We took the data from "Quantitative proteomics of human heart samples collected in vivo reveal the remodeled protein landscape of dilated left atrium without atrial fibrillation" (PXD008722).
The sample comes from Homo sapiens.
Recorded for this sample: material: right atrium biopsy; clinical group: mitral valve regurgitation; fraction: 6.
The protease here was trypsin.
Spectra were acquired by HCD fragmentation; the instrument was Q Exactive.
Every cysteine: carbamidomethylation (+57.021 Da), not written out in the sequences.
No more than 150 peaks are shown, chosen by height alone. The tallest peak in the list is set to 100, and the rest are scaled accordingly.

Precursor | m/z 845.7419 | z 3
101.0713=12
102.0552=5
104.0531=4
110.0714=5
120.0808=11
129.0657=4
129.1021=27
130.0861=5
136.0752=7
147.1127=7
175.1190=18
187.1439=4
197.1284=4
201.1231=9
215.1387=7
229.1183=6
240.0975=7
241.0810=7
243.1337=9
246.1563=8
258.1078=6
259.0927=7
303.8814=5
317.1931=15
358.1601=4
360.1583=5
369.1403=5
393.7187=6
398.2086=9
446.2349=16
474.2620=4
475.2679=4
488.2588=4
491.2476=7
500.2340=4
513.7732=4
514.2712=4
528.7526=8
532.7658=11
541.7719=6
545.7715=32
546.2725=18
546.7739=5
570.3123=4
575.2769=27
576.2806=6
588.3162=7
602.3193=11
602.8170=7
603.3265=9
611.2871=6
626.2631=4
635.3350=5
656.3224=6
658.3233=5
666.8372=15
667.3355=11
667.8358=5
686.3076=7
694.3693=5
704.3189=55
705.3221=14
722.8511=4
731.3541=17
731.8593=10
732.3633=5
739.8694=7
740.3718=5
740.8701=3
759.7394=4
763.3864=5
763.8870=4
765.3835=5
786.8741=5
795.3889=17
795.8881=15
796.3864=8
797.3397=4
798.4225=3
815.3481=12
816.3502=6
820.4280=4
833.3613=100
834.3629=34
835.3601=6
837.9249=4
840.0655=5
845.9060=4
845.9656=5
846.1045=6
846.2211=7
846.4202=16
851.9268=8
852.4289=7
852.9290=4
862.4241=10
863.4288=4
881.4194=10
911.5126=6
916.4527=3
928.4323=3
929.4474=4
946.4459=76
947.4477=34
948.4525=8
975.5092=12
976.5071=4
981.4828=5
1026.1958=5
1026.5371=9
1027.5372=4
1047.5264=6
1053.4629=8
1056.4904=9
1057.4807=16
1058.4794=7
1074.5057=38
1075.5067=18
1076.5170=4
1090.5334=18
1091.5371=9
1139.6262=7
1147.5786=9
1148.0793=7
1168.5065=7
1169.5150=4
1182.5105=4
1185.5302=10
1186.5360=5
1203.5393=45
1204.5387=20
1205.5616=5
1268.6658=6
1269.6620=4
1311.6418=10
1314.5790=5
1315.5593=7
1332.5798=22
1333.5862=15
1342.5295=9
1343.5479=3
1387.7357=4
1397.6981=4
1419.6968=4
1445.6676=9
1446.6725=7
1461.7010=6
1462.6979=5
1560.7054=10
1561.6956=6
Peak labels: y1 = 175.12, y2 = 246.16, y3 = 317.19, y4 = 446.23, y5 = 575.28, y6 = 704.32, y7 = 833.36, y8 = 946.45, y9 = 1074.51, y10 = 1203.54, y11 = 1332.58, y12 = 1445.67, y13 = 1560.71, b2(2+) = 129.10, b4 = 475.27, b7 = 862.42, b8 = 975.51, b8(2+) = 488.26, b9 = 1090.53, b9(2+) = 545.77, b10(2+) = 602.32, b11(2+) = 666.84, b12 = 1461.70, b12(2+) = 731.35, b13(2+) = 795.39, b14(2+) = 851.93, b15(2+) = 916.45, y6-18 = 686.31, y7-18 = 815.35, y8-18 = 928.43, y9-18 = 1056.49, y9-17 = 1057.48, y9-18(2+) = 528.75, y10-18 = 1185.53, y11-18 = 1314.58, y11-17 = 1315.56, b7-64 = 798.42, b8-64 = 911.51, b9-64 = 1026.54, b10-64 = 1139.63, b11-64 = 1268.67, b11-17(2+) = 658.32, b12-64 = 1397.70, b12-17(2+) = 722.85, b13-17(2+) = 786.87, precursor-17(3+) = 840.07, int. LD-28 = 201.12, int. LE-28 = 215.14, int. LD = 229.12, int. EQ-18 = 240.10, int. EE-18 = 241.08, int. LE = 243.13, int. EQ = 258.11, int. EE = 259.09, int. DLE = 358.16, int. MLD = 360.16, int. LEEQ = 500.23, imm Q = 101.07, imm E = 102.06, imm M = 104.05, b9(2+) isotope = 546.27, b9(2+) 2nd isotope = 546.77, y5 isotope = 576.28, b10(2+) isotope = 602.82, b11(2+) isotope = 667.34, b11(2+) 2nd isotope = 667.84, y6 isotope = 705.32, b12(2+) isotope = 731.86, b12(2+) 2nd isotope = 732.36, b13(2+) isotope = 795.89, b13(2+) 2nd isotope = 796.39, y7-18 isotope = 816.35, y7 isotope = 834.36, y7 2nd isotope = 835.36, b14(2+) isotope = 852.43, b14(2+) 2nd isotope = 852.93, b7 isotope = 863.43, y8 isotope = 947.45, y8 2nd isotope = 948.45, b8 isotope = 976.51, b9-64 isotope = 1027.54, y9-17 isotope = 1058.48, y9 isotope = 1075.51, y9 2nd isotope = 1076.52, b9 isotope = 1091.54, y10-18 isotope = 1186.54, y10 isotope = 1204.54, b11-64 isotope = 1269.66, y11 isotope = 1333.59, y12 isotope = 1446.67, b12 isotope = 1462.70, y13 isotope = 1561.70
ID: KKM[Oxidation]AQQMLDLEEQLEEEEAAR 75% or KKMAQQM[Oxidation]LDLEEQLEEEEAAR 20%
Protein: Myosin-11 (MYH11, P35749) | Position in protein: 946-966 | Protein's organism: Homo sapiens